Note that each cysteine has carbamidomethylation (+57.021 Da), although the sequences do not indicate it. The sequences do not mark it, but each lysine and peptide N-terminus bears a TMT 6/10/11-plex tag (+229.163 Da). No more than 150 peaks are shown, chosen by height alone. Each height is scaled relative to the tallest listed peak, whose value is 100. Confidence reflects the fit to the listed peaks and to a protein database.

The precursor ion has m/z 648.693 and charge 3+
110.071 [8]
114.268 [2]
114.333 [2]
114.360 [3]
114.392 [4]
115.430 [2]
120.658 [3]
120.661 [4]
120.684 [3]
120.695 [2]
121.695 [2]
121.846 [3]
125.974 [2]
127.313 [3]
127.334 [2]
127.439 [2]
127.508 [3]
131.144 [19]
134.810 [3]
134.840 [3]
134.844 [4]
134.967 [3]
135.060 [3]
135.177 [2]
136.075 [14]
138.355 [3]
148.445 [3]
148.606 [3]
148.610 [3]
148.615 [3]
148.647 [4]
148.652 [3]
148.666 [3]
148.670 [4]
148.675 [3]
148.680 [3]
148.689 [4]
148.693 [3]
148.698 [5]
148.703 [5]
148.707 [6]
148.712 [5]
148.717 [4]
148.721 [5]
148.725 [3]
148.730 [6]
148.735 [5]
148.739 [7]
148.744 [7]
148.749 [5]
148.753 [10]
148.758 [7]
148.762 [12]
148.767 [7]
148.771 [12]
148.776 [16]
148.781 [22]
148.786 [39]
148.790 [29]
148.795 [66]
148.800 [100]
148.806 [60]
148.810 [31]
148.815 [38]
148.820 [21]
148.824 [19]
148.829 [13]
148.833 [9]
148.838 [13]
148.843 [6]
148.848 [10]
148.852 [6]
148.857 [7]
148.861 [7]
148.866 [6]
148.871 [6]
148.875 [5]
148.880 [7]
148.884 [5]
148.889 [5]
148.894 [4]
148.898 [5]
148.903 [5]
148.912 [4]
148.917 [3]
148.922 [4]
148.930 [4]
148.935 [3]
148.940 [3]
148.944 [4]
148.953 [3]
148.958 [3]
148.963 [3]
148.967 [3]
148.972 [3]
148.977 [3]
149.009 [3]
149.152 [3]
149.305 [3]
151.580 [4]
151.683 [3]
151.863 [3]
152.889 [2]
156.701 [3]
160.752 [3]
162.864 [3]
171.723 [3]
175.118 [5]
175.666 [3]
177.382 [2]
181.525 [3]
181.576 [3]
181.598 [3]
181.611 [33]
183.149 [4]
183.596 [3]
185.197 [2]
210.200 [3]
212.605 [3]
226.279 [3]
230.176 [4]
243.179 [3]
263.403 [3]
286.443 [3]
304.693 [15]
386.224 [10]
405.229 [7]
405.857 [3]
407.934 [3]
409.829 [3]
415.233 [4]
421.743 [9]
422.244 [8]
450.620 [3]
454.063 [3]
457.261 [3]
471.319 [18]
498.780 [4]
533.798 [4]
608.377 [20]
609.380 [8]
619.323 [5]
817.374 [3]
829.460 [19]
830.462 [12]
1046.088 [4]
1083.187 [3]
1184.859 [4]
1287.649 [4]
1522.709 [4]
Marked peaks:
b3 608.377
y7 829.460
reporter ion 131.144
b2 471.319
b3^2 304.693
imm. Y 136.075
y7 13C 830.462
b4^2 386.224
b5^2 421.743
b5^2 13C 422.244
imm. H 110.071
b3 13C 609.380
y3 405.229
y5 619.323
y1 175.118
b7-H2O^2 498.780
y7^2 415.233
b6^2 457.261
Likeliest peptide: LQHYAATTPIVDMVR (prob. 90%)
Mods: only the fixed ones
Intensity explained: 16%
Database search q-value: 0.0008
From protein: Sulfite reductase [NADPH] flavoprotein alpha-component (cysJ, Q8X7U1)
Location: 351-365
Observed mass: 1943.057 Da

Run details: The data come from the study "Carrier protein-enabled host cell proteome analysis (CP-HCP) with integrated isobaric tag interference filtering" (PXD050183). This one is from Escherichia coli. Experimental condition: strain: DH5-alpha; material: cell lysate digest; medium: LB broth. The enzyme used for digestion was trypsin. Acquisition: HCD on Orbitrap Fusion.